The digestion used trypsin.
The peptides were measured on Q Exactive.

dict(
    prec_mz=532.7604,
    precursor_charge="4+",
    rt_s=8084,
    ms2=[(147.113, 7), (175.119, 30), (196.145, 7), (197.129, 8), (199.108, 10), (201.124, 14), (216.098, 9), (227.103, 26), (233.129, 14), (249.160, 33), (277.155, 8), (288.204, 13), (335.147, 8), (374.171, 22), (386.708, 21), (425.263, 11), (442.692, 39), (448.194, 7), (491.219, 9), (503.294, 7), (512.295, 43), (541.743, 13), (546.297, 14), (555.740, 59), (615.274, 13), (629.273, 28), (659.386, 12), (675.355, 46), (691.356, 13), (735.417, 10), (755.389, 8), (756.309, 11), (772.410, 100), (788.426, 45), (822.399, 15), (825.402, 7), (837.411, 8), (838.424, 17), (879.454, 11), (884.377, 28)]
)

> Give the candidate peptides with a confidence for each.
SQHHHEQPEFVPYSHLR
Confidence: confident

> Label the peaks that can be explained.
y(1) 175.119
int. VP 197.129
int. PE-CO 199.108
b(2) 216.098
int. PE 227.103
y(2) 288.204
b(3)-H2O 335.147
int. PEF 374.171
y(6)++ 386.708
y(3) 425.263
b(7)++ 442.692
b(8)++ 491.219
y(4) 512.295
b(9)++ 555.740
b(10)++ 629.273
y(5) 675.355
y(6)-NH3 755.389
y(6) 772.410
b(7) 884.377

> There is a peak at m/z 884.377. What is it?
Assignment for m/z 884.377: b(7), i.e. the first 7 residues (SQHHHEQ), charge 1+.

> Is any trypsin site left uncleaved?
The peptide contains none.

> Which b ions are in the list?
b2, b7, b8, b9 and b10.